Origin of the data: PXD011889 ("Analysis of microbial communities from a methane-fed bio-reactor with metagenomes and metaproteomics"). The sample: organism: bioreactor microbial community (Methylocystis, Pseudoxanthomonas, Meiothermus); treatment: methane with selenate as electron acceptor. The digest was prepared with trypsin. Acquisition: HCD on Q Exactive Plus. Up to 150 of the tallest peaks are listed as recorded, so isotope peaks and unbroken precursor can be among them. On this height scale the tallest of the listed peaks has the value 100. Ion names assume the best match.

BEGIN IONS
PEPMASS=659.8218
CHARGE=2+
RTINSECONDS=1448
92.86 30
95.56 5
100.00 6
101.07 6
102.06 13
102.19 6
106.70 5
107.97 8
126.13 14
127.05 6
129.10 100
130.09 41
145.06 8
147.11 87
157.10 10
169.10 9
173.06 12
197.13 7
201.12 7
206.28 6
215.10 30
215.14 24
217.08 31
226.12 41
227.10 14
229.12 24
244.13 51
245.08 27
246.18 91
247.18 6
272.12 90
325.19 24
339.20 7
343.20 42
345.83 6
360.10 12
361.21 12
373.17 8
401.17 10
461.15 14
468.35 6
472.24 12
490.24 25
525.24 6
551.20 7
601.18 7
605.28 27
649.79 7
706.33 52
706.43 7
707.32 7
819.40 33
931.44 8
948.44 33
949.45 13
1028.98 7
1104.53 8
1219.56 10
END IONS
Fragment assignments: 147.11 (y1 +K); 490.24 (y4 +DDL); 605.28 (y5 +D); 706.33 (y6 +T); 819.40 (y7 +I); 948.44 (y8 +E); 1104.53 (y10 +GV); 1219.56 (y11 +N[Deamidated]); 215.10 (b2 +VN[Deamidated]); 272.12 (b3 +G); 129.10 (y1-H2O); 130.09 (y1-NH3); 472.24 (y4-H2O); 931.44 (y8-NH3); 244.13 (a3); 145.06 (internal N[Deamidated]G-CO); 157.10 (internal GV); 173.06 (internal N[Deamidated]G); 197.13 (internal IT-H2O); 201.12 (internal VE-CO); 215.14 (internal IT); 217.08 (internal TD); 229.12 (internal VE); 401.17 (internal N[Deamidated]GVE); 102.06 (immonium E); 949.45 (y8 isotope)
Top hit: VN[Deamidated]GVEITDDDLK
Confidence: firm, 99%
Modified residues: deamidation on N2
Calculated monoisotopic mass: 1317.6300 Da
Matched intensity: 63%
Cleavages seen: 9 of 11
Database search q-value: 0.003
Protein match: Parvulin-like PPIase (LMG27198_10050, A0A9W6GSB2)
Location: 33-44
Residues the ladder does not order: D9-L11